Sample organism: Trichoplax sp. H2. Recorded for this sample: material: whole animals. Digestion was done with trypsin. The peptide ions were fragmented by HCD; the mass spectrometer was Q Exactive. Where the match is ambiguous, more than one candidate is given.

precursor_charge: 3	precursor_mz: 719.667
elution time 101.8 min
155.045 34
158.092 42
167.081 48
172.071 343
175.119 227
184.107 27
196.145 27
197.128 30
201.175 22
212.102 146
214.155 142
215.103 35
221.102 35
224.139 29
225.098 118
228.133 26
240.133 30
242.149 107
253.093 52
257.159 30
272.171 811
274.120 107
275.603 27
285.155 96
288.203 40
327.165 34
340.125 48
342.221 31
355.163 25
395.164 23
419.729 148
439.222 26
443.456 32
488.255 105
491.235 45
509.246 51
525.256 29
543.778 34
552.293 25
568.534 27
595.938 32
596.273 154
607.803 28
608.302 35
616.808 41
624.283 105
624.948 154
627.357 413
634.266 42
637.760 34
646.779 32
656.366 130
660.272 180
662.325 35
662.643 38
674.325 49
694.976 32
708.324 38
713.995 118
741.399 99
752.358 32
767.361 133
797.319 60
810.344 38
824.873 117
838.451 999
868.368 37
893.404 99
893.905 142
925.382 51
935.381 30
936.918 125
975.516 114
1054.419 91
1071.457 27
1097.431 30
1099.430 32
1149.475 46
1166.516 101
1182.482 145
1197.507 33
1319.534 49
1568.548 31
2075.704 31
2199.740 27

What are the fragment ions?
b2-17 (155.045), y1-17 (158.092), b2 (172.071), y1 (175.119), int. PN-28 (184.107), int. PN (212.102), int. QL-28 (214.155), int. SH (225.098), int. NL (228.133), int. QL (242.149), int. HD (253.093), a3 (257.159), b3 (285.155), y2 (288.203), int. SHD (340.125), b4-17 (355.163), int. EQH (395.164), y7^2 (419.729), y8^2 (488.255), b5-18 (491.235), b5 (509.246), y9-17^2 (543.778), y9^2 (552.293), y10-18^2 (607.803), y10-17^2 (608.302), y10^2 (616.808), y15^3 (624.948), y5 (627.357), b11^2 (660.272), y16^3 (662.643), y11^2 (674.325), parent-17^3 (713.995), y6 (741.399), y12^2 (767.361), b7 (810.344), y13^2 (824.873), y7 (838.451), y14^2 (893.404), y14^2+i (893.905), b8 (925.382), y15^2 (936.918), y8 (975.516), b9 (1054.419), b10 (1182.482), b11 (1319.534)

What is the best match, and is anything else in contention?
- GNLSHDWDEQHPNPNQLR, 99%